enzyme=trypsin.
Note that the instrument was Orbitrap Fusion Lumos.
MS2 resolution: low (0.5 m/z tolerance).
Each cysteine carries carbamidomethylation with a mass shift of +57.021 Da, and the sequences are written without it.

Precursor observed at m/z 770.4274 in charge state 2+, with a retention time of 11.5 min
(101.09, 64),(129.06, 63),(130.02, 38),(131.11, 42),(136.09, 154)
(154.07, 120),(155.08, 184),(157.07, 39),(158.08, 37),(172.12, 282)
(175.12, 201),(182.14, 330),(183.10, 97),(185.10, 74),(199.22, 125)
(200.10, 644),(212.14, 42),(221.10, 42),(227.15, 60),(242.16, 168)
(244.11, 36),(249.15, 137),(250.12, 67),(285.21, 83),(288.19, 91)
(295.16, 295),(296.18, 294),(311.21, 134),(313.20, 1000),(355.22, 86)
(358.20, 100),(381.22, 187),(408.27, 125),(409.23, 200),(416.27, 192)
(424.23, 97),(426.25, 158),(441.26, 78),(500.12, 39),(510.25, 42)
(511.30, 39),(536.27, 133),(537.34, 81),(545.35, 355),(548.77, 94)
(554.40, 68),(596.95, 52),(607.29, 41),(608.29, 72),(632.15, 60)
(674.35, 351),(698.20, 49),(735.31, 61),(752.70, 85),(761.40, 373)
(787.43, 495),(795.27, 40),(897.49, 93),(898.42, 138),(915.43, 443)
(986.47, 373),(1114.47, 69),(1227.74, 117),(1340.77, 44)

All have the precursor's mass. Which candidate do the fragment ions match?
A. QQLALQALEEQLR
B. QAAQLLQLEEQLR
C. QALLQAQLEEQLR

Choose C, QALLQAQLEEQLR. Number of matched b and y ions: 9 for A, 9 for B and 15 for C.

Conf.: 0.99
What each peak is: 101.09 -> a1, 157.07 -> y1-H2O, 172.12 -> a2, 175.12 -> y1, 182.14 -> b2-H2O, 200.10 -> b2, 285.21 -> a3, 288.19 -> y2, 295.16 -> b3-H2O, 313.20 -> b3, 408.27 -> b4-H2O, 409.23 -> b4-NH3, 416.27 -> y3, 426.25 -> b4, 536.27 -> b5-H2O, 545.35 -> y4, 548.77 -> y9-H2O^2+, 554.40 -> b5, 607.29 -> b6-H2O, 608.29 -> b6-NH3, 674.35 -> y5, 735.31 -> b7-H2O, 761.40 -> precursor-H2O^2+, 787.43 -> y6, 897.49 -> y7-H2O, 898.42 -> y7-NH3, 915.43 -> y7, 986.47 -> y8, 1114.47 -> y9, 1227.74 -> y10, 1340.77 -> y11